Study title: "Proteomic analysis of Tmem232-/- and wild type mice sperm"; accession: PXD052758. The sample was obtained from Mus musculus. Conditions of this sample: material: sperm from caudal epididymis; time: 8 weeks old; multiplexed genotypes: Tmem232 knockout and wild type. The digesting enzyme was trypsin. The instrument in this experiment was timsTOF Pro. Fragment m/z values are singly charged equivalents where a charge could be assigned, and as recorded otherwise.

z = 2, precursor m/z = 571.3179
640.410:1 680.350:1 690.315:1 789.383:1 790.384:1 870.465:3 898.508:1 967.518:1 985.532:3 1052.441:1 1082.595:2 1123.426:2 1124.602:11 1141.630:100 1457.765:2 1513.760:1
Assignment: RSEEALALPR [high]
Modified residues: none
Monoisotopic mass: 1140.6251 Da
Error: -3.4 ppm
Matched intensity: 83%
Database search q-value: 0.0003
From protein: Bifunctional epoxide hydrolase 2 (Ephx2, P34914)
Protein positions: 25-34
Fragment annotation:
640.410 1 y6+
680.350 1 ?
690.315 1 ?
789.383 1 ?
790.384 1 ?
870.465 3 b8+
898.508 1 y8+
967.518 1 b9+
985.532 3 y9+
1052.441 1 ?
1082.595 2 ?
1123.426 2 ?
1124.602 11 ?
1141.630 100 p+
1457.765 2 ?
1513.760 1 ?